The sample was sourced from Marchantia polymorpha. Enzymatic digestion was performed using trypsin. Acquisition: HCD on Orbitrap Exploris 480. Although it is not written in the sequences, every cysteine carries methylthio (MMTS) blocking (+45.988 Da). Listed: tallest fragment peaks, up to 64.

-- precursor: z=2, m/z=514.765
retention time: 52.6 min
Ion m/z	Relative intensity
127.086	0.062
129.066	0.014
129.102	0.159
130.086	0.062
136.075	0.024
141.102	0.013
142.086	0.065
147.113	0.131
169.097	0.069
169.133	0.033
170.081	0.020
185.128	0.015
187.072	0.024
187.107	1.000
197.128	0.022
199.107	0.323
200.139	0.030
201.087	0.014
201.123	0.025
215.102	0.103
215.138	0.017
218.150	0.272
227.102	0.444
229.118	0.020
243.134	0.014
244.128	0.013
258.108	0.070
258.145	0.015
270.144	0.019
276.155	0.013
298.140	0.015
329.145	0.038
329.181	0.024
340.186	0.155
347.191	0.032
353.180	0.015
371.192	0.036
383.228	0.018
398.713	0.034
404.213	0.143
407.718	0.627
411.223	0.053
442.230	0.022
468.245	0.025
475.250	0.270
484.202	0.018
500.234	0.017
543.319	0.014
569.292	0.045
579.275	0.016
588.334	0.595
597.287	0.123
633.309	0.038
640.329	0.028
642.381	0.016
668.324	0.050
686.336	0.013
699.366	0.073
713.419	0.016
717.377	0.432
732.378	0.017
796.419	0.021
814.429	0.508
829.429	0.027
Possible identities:
1. DVPELAGEAK: 50%
2. DVPEIAGEAK: 50%
The I/L forms fit the peaks equally well.
Neutral mass: 1027.515 Da
Marked peaks, taking the likeliest candidate: 129.066: int. AG, 129.102: y1-H2O+, 130.086: y1-NH3+, 147.113: y1+, 169.133: int. VP-CO, 185.128: int. LA, 187.072: int. GE, 187.107: a2+, 197.128: int. VP, 199.107: int. PE-CO, 200.139: y2-H2O+, 201.087: int. EA, 201.123: y2-NH3+, 215.102: b2+, 215.138: int. EL-CO, 218.150: y2+, 227.102: int. PE, 243.134: int. EL, 258.108: int. AGE, 329.145: int. AGEA, 329.181: y3-H2O+, 340.186: int. PEL, 347.191: y3+, 371.192: int. ELAG, 398.713: y8-H2O++, 404.213: y4+, 407.718: y8++, 411.223: int. PELA, 468.245: int. PELAG, 475.250: y5+, 588.334: y6+, 597.287: int. PELAGE, 699.366: y7-H2O+, 717.377: y7+, 796.419: y8-H2O+, 814.429: y8+